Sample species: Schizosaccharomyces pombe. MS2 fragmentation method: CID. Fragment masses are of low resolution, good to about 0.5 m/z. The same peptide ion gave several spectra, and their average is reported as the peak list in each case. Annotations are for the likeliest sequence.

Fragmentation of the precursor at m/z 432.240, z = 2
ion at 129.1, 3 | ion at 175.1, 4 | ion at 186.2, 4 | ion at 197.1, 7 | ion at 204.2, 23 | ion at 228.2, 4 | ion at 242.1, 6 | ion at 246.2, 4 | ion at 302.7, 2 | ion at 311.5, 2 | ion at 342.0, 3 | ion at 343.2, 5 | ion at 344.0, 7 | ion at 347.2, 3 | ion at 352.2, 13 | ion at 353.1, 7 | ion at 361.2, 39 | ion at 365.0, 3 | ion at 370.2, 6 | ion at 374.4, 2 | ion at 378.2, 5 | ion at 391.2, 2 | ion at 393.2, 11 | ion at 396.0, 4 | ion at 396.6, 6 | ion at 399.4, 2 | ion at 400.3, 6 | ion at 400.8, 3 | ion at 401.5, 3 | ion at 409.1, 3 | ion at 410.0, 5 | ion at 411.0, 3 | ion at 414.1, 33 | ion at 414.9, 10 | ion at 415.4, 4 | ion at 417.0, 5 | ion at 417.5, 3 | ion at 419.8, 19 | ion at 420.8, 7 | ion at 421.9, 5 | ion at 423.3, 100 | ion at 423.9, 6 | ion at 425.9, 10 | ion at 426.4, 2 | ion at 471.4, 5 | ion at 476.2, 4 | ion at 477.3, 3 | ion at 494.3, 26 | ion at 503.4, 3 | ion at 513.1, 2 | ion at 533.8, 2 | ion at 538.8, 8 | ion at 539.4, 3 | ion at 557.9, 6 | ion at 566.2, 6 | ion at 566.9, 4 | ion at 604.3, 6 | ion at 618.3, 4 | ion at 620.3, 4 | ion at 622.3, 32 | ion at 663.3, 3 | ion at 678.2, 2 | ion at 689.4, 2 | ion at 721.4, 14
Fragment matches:
175.1: y1
242.1: b3
246.2: y2
352.2: b4-H2O
361.2: y6^2
370.2: b4
393.2: y3
423.3: precursor-H2O^2
476.2: y4-H2O
494.3: y4
604.3: y5-H2O
618.3: b6
622.3: y5
689.4: b7
721.4: y6
Best candidate: AAVQTFAR (0.99)
Chemical formula: C38H62N12O11
Source protein: SH3 domain-containing protein PJ696.02 (SPAPJ696.02, Q9URW6)